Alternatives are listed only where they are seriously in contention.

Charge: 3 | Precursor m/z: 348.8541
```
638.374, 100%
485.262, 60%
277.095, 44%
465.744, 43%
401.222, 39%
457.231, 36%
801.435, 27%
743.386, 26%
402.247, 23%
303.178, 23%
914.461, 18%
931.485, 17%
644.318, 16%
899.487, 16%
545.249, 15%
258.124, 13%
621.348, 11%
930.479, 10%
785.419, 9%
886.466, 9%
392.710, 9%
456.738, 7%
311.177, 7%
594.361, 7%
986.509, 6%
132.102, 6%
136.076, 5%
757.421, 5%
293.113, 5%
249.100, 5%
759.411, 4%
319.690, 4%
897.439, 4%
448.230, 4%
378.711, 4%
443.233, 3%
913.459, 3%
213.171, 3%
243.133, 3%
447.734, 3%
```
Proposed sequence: ERVVHYEI (confident, 99%)
Mods: none | Molecular formula: C47H73N13O14 | Monoisotopic mass: 1043.5400 Da | Mass error: +0.5 ppm | Matched intensity: 67% | Bond coverage: 7 of 7 | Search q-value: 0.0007 | Source protein: NADH dehydrogenase [ubiquinone] 1 beta subcomplex subunit 8, mitochondrial (NDUFB8, O95169) | Position in protein: 179-186 | Taxon: Homo sapiens | Precursor neutral mass: 1043.540 Da | Order taken from the database: none
Annotation:
* 638.374 = c5
* 465.744 = c7^2
* 401.222 = c6^2
* 457.231 = b7^2
* 801.435 = c6
* 743.386 = z6
* 402.247 = c3
* 303.178 = c2
* 644.318 = z5
* 899.487 = z7
* 545.249 = z4
* 621.348 = b5
* 930.479 = c7
* 392.710 = b6^2
* 311.177 = b5^2
* 132.102 = y1
* 136.076 = imm(Y)
* 293.113 = int YE
* 759.411 = y6
* 319.690 = c5^2
* 448.230 = b7-18^2
* 913.459 = b7
* 243.133 = y2-18

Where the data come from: Sample species: Homo sapiens. Recorded for this sample: clinical group: acute myeloid leukemia; extract: HLA-bound peptides (immunoprecipitation). Note that the peptides were measured with no protease digestion. Fragmentation: EThcD.